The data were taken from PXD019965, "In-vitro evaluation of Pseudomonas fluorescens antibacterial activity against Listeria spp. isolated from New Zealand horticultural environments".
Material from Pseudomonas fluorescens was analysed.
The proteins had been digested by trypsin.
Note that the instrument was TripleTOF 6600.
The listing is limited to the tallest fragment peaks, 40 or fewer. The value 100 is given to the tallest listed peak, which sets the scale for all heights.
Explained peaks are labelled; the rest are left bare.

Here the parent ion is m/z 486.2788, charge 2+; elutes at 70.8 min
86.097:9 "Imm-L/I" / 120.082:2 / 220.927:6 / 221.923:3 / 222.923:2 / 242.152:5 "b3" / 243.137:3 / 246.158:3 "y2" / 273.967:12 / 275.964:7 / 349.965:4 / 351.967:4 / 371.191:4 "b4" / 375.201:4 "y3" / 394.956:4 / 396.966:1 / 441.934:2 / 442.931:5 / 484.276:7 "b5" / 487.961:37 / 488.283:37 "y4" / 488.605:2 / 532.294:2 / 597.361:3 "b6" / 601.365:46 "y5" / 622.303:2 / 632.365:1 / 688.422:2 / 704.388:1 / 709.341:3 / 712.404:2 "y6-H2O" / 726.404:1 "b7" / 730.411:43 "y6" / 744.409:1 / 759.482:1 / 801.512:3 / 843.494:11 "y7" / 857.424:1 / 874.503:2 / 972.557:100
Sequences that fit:
#1 GALELLEAR	70%
#2 GALELIEAR	30%
The I/L forms fit the peaks equally well.
Observed mass: 970.543 Da